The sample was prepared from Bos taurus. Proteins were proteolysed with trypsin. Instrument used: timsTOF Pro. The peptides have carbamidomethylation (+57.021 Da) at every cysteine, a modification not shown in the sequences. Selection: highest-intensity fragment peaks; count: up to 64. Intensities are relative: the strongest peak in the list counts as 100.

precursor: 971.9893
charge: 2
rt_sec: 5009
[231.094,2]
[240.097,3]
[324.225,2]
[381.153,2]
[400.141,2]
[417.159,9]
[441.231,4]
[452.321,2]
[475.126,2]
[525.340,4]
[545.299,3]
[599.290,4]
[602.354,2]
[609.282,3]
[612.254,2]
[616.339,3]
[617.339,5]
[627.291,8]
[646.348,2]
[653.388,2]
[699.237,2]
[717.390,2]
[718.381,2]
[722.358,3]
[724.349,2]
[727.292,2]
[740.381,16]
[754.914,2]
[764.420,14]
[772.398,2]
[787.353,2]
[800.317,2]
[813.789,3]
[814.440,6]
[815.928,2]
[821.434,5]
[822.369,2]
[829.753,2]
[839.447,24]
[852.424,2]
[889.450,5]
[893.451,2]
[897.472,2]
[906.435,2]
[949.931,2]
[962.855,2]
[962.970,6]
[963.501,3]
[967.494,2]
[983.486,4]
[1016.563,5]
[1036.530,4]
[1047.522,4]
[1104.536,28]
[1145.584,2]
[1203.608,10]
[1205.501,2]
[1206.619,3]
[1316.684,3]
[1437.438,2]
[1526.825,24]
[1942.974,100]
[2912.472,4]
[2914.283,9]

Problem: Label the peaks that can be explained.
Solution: internal ET at 231.094; internal PII at 324.225; b4 at 417.159; internal ETPI at 441.231; y4 at 545.299; b6-18 at 609.282; y5 at 616.339; b6 at 627.291; b7-18 at 722.358; b7 at 740.381; y14-18^2+ at 754.914; y15^2+ at 814.440; b8-18 at 821.434; b8 at 839.447; y7 at 889.450; b10 at 983.486; b11-18 at 1036.530; y9 at 1047.522; y10 at 1104.536; y11 at 1203.608; y12 at 1316.684; y14 at 1526.825; p at 1942.974

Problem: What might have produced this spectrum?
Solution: {"GEETPIIVGSALCALEQR": 0.99}

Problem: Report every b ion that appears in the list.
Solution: b4, b6, b7, b8 and b10.